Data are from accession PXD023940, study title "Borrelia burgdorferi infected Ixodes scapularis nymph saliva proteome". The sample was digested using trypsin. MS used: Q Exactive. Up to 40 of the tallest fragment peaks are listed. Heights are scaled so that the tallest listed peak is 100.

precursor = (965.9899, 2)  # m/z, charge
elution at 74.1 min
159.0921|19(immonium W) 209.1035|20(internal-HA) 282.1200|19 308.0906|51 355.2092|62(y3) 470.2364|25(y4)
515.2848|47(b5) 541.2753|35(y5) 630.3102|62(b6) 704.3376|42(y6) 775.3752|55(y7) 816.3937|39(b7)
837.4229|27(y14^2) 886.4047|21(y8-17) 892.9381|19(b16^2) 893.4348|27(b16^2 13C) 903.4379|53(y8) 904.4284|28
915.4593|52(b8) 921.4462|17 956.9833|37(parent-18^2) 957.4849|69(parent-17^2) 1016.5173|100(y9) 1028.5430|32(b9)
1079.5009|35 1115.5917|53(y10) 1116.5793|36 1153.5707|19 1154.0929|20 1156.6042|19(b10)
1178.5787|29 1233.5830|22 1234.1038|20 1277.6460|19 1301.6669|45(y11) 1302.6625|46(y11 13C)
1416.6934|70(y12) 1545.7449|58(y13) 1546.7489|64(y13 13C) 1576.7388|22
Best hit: SGLKEDWVLQAYADHAK [99%]
Monoisotopic mass: 1929.9585 Da
Measured neutral mass: 1929.965 Da